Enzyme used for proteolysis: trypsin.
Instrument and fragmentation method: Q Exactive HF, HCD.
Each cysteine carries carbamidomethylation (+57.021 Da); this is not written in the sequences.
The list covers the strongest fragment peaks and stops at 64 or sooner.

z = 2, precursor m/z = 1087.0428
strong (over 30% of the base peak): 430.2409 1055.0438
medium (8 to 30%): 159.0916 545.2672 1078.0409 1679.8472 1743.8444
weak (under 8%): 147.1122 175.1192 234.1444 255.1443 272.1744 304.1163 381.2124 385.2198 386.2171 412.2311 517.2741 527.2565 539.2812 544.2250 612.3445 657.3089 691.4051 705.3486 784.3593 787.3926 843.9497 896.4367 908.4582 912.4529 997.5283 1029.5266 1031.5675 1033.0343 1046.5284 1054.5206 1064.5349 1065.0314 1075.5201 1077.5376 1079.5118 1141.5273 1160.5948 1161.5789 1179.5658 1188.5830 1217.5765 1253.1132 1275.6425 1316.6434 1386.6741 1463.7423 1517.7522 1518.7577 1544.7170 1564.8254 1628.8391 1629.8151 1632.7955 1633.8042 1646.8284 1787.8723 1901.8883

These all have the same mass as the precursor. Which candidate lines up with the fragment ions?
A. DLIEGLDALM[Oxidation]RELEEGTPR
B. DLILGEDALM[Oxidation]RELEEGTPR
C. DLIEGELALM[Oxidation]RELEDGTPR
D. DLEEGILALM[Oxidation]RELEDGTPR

D, i.e. DLEEGILALM[Oxidation]RELEDGTPR. Matched b and y ions by option: 6 for A, 6 for B, 11 for C and 14 for D.

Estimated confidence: high
Ion assignments: 175.1192 [y1] | 255.1443 [y2-NH3] | 272.1744 [y2] | 412.2311 [y4-H2O] | 430.2409 [y4] | 527.2565 [y5-H2O] | 544.2250 [b5] | 545.2672 [y5] | 657.3089 [b6] | 787.3926 [y7] | 843.9497 [y15^2] | 908.4582 [y16^2] | 997.5283 [y18-CH4SO^2] | 1029.5266 [y18^2] | 1054.5206 [y9-H2O] | 1055.0438 [p-CH4SO^2] | 1078.0409 [p-H2O^2] | 1386.6741 [b12] | 1564.8254 [b14-CH4SO] | 1628.8391 [b14] | 1679.8472 [b15-CH4SO] | 1743.8444 [b15] | 1901.8883 [b17]